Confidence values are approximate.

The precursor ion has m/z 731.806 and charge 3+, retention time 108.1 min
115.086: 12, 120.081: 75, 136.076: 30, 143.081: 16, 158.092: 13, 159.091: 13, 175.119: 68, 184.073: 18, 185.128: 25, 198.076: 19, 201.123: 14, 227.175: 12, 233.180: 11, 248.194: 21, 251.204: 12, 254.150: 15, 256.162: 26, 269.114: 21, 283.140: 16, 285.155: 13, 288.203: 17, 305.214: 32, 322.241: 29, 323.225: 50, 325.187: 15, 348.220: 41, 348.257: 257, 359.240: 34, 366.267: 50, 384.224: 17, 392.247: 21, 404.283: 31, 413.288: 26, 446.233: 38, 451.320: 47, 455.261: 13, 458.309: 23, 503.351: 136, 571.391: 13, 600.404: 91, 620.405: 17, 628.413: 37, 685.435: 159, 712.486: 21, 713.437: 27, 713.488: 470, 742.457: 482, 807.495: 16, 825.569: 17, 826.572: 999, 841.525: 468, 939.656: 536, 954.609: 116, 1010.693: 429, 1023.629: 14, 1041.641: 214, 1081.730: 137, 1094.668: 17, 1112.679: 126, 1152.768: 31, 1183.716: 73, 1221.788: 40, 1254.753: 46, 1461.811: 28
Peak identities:
  175.119 y1
  288.203 y2
  359.240 y3
  458.309 y4
  571.391 y5
  628.413 y6
  685.435 y7
  742.457 y8
  841.525 y9
  954.609 y10
  1041.641 y11
  1112.679 y12
  1183.716 y13
  1254.753 y14
  404.283 b1
  503.351 b2
  600.404 b3
  713.488 b4
  826.572 b5
  939.656 b6
  1010.693 b7
  1081.730 b8
  1152.768 b9
  158.092 y1-NH3
  1023.629 y11-H2O
  1094.668 y12-H2O
  1221.788 b10-H2O
  115.086 int(AA-CO)
  143.081 int(AA)
  185.128 int(LA)
  201.123 int(SL)
  227.175 int(IL)
  285.155 int(GGGL)
  305.214 cleaved tag
ID: [+304.2071]-VVPILLAAASLVGGGLVALR (prob. 0.99)
Mods: a TMTpro tag on the N-terminus; Elemental formula: C96[13C]7H182N24[15N]2O25; Theoretical neutral mass: 2192.3945 Da; Matched intensity: 83%; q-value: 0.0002; Protein: Synaptic vesicle glycoprotein 2B (Sv2b, Q63564); Position in protein: 654-673; Protein's organism: Rattus norvegicus; Order not fixed by the main ion series: none

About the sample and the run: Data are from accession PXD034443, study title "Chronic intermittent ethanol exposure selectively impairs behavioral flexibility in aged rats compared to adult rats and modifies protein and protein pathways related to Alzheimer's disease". Sample species: Rattus norvegicus. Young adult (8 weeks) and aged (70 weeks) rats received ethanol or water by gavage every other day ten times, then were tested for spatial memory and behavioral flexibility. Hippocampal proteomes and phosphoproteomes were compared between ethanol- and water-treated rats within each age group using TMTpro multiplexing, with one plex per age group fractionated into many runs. Sample details: material: hippocampus; time: aged (70 weeks old at start); tmt mix: ethanol gavage and water gavage rats; fraction: 20. Proteins were cut into peptides with trypsin. The experiment used Q Exactive HF as its mass spectrometer.